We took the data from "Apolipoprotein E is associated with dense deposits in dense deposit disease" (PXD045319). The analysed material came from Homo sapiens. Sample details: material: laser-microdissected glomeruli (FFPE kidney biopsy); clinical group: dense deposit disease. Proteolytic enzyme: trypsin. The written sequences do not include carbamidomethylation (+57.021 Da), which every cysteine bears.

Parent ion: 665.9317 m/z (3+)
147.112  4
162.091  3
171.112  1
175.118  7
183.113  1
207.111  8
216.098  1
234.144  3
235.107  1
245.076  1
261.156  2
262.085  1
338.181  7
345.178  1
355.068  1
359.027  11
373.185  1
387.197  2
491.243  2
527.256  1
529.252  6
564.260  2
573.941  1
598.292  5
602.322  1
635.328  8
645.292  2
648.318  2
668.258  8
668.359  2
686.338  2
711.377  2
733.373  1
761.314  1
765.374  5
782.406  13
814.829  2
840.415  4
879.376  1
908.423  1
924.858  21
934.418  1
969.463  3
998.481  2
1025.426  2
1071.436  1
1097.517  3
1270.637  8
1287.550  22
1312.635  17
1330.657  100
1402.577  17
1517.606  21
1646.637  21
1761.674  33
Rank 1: FSDEDDCESEPRPPCR [0.99]
Modifications: only the fixed ones
Monoisotopic mass: 1994.7735 Da
Error: -0.1 ppm
Species: Homo sapiens
Cleavage: one end was not made by the enzyme
Assignments:
m/z 175.118: y1
m/z 207.111: a2
m/z 235.107: b2
m/z 245.076: int(DE)
m/z 529.252: y4
m/z 564.260: y9++
m/z 765.374: y6-NH3
m/z 782.406: y6
m/z 814.829: y13-H2O++
m/z 924.858: y15++
m/z 998.481: y8
m/z 1287.550: y10
m/z 1402.577: y11
m/z 1517.606: y12
m/z 1646.637: y13
m/z 1761.674: y14